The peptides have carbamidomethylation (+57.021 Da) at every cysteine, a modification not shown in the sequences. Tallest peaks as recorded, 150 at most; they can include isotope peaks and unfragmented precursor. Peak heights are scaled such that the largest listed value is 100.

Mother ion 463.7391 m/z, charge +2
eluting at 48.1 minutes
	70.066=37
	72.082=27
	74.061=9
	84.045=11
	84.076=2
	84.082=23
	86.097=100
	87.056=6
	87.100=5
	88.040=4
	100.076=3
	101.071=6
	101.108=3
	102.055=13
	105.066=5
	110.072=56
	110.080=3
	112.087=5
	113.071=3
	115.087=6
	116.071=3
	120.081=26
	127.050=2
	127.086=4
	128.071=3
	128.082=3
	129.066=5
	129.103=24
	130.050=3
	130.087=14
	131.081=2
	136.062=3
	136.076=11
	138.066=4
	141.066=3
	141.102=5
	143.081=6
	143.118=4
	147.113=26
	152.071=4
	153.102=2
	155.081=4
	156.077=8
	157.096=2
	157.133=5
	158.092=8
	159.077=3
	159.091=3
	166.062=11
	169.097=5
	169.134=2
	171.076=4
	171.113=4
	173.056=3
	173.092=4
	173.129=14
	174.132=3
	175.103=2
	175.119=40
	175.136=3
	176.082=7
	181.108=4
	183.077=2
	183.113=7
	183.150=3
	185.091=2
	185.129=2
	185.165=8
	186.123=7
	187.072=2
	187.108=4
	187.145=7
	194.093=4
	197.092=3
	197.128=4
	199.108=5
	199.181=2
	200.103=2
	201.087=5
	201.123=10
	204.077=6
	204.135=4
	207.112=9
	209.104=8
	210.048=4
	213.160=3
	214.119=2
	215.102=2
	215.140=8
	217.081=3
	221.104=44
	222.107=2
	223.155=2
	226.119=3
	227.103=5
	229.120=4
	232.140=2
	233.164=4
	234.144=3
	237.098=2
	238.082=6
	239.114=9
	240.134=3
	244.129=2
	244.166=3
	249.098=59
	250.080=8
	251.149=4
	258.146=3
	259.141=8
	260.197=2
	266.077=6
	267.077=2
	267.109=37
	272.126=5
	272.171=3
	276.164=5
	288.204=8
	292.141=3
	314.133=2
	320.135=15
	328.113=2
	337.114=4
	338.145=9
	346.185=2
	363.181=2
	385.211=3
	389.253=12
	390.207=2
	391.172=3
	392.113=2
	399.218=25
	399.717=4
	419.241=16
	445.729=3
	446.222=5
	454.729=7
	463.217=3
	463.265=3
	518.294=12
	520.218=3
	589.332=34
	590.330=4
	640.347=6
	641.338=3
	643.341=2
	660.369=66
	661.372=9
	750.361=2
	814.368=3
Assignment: EHAAELTR
Match confidence: very strong, 99%
Mass error: +2.1 ppm
Share of listed intensity explained: 50%
Bonds covered: 7 of 7
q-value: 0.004
Protein match: ATP synthase subunit d, mitochondrial (atp-5, Q17763)
Location: 25-32
Neutral mass: 925.464 Da
Cleavage: one end was not made by the enzyme
Fragment matches: 74.06 -> imm(T), 84.05 -> imm(E-H2O), 86.10 -> imm(L/I), 87.10 -> imm(L/I) isotope, 102.06 -> a1, 110.07 -> imm(H), 112.09 -> imm(R-NH3), 115.09 -> int(AA-CO), 143.08 -> int(AA), 158.09 -> y1-NH3, 173.09 -> int(AE-CO), 175.12 -> y1, 181.11 -> int(HA-CO), 183.08 -> int(AE-H2O), 187.15 -> int(LT-CO), 197.13 -> int(LT-H2O), 201.09 -> int(AE), 209.10 -> int(HA), 215.14 -> int(LT), 239.11 -> a2, 249.10 -> b2-H2O, 259.14 -> y2-NH3, 267.11 -> b2, 272.13 -> int(AAE), 276.16 -> y2, 320.14 -> b3-H2O, 338.15 -> b3, 385.21 -> int(AAEL), 389.25 -> y3, 391.17 -> b4-H2O, 399.22 -> y7^2+, 399.72 -> y7^2+ isotope, 454.73 -> prec-H2O^2+, 518.29 -> y4, 520.22 -> b5-H2O, 589.33 -> y5, 643.34 -> y6-NH3, 660.37 -> y6, 661.37 -> y6 isotope

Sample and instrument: The study's record names Caenorhabditis elegans and Homo sapiens. The digest was prepared with trypsin. Run on Q Exactive HF, fragmented with HCD.